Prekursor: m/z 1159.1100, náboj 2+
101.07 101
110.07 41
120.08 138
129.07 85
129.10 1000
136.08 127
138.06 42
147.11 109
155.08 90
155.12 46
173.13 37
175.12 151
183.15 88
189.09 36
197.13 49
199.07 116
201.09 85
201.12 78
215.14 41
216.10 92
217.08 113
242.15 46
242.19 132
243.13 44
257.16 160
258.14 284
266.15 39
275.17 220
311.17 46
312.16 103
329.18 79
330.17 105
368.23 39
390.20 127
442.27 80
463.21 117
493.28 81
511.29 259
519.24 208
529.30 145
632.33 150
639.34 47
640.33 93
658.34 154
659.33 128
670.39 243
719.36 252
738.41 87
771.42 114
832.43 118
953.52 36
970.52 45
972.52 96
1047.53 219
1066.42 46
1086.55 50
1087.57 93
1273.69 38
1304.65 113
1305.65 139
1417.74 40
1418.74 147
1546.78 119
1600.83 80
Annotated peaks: 147.11: y1 +K; 275.17: y2 +Q; 390.20: y3 +D; 519.24: y4 +E; 632.33: y5 +L; 719.36: y6 +S; 832.43: y7 +L; 1047.53: y9 +SQ; 1273.69: y11 +LL; 1546.78: y14 +GTD; 217.08: b2 +ES; 330.17: b3 +L; 529.30: b5 +KA; 658.34: b6 +E; 771.42: b7 +L; 129.10: y1-H2O; 257.16: y2-H2O; 258.14: y2-NH3; 199.07: b2-H2O; 312.16: b3-H2O; 511.29: b5-H2O; 640.33: b6-H2O; 189.09: a2; 173.13: int SL-CO; 201.09: int AE; 201.12: int SL; 215.14: int EL-CO; 216.10: int SQ; 242.15: int QL; 242.19: int LK; 243.13: int EL; 311.17: int KAE-H2O; 329.18: int KAE; 101.07: imm(Q)
Sequence: ESLKAELGTDLLSQLSLEDQK - 0.99
Calculated mass: 2316.2060 Da | Precursor mass error: -0.3 ppm | Taxon: Homo sapiens | Order not fixed by the main ion series: E1-S2, K4-A5, G8-D10, S13-Q14

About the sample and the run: The biological source of the sample is Homo sapiens. Experimental condition: material: peripheral blood mononuclear cells; treatment: inflammatory stimulation; extract: nuclear proteins; method: Q Exactive LC-MS/MS. The peptides come from proteins digested with trypsin. Dissociation method: HCD.